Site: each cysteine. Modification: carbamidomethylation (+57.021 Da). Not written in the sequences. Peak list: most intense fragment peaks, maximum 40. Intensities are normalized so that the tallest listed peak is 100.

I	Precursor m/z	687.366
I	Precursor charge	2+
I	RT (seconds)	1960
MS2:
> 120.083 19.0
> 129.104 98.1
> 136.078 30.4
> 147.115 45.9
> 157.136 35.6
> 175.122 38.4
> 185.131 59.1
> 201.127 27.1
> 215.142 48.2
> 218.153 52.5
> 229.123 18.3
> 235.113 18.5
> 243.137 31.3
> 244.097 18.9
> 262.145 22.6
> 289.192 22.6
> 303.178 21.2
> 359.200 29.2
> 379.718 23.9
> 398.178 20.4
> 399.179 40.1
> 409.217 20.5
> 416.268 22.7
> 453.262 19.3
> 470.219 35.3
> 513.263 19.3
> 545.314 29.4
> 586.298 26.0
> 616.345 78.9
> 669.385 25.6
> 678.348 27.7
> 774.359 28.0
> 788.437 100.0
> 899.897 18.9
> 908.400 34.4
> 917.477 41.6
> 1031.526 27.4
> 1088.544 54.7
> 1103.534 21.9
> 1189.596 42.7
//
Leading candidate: LATGNETAAEIQR (very high)
Mods: none
Elemental formula: C56H96N18O22
Share of listed intensity explained: 52%
Bond coverage: 10 of 12
Taxon: Brochothrix thermosphacta
Assignments: y1 +R 175.122, y2 +Q 303.178, y3 +I 416.268, y4 +E 545.314, y5 +A 616.345, y7 +TA 788.437, y8 +E 917.477, y9 +N 1031.526, y10 +G 1088.544, y11 +T 1189.596, b2 +LA 185.131, y6-H2O 669.385, y11-H2O(2+) 586.298, a2 157.136, precursor-H2O(2+) 678.348, internal-EI-CO 215.142, internal-EI 243.137, internal-NE 244.097

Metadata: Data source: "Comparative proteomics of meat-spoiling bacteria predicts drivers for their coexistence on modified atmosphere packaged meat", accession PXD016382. The sample: material: bacterial cells; medium: meat simulation medium; time: exponential growth phase. Proteolysis: trypsin. How were the spectra acquired? On Q Exactive HF-X, using HCD.